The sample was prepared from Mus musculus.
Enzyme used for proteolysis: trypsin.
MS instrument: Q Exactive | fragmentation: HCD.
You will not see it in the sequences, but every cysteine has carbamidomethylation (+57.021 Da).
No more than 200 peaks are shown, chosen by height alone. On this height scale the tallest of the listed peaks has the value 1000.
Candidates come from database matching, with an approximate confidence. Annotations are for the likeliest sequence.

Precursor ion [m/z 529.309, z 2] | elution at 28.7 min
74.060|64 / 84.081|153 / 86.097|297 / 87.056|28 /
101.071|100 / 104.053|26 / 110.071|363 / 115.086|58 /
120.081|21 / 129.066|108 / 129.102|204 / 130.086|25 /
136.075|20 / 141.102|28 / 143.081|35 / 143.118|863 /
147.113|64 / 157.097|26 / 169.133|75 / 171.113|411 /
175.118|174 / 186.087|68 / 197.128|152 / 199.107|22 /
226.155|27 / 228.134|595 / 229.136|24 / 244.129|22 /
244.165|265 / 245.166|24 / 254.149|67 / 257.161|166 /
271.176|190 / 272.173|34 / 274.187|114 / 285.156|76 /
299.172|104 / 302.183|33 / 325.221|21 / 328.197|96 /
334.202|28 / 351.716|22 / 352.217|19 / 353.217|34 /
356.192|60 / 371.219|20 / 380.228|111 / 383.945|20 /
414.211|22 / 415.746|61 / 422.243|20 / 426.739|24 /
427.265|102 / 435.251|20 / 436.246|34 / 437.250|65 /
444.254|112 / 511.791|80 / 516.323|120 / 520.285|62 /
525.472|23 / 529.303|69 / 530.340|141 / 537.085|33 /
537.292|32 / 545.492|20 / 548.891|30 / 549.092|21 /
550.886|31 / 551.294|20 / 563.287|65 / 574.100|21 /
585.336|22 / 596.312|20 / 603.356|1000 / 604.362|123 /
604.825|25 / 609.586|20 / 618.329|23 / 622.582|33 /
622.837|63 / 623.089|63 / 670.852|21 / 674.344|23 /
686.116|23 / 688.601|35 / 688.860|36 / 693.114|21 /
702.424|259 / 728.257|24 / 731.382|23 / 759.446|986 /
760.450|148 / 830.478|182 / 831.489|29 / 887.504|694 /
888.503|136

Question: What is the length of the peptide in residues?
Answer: Length: 10 residues.

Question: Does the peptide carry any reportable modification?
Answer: Yes. Modification list: a diglycine remnant of ubiquitin on K8.

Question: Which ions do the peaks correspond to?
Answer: 175.12 = y1 +R, 274.19 = y2 +V, 516.32 = y3 +K[+114.0429], 603.36 = y4 +S, 702.42 = y5 +V, 351.72 = y5++, 759.45 = y6 +G, 380.23 = y6++, 830.48 = y7 +A, 415.75 = y7++, 887.50 = y8 +G, 444.25 = y8++, 171.11 = b2 +GL, 228.13 = b3 +G, 299.17 = b4 +A, 356.19 = b5 +G, 257.16 = y2-NH3, 371.22 = y6-H2O++, 435.25 = y8-H2O++, 437.25 = b6-H2O, 143.12 = a2, 271.18 = a4, 328.20 = a5, 101.07 = int. GA-CO, 129.07 = int. GA, 129.10 = int. GV-CO, 157.10 = int. GV, 186.09 = int. GAG, 244.13 = int. GVS, 285.16 = int. GAGV, 86.10 = L/I immonium, 229.14 = b3 13C, 352.22 = y5++ 13C, 604.36 = y4 13C, 760.45 = y6 13C, 831.49 = y7 13C, 888.50 = y8 13C

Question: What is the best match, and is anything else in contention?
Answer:
  GLGAGVSK[+114.0429]VR (confident, 99%)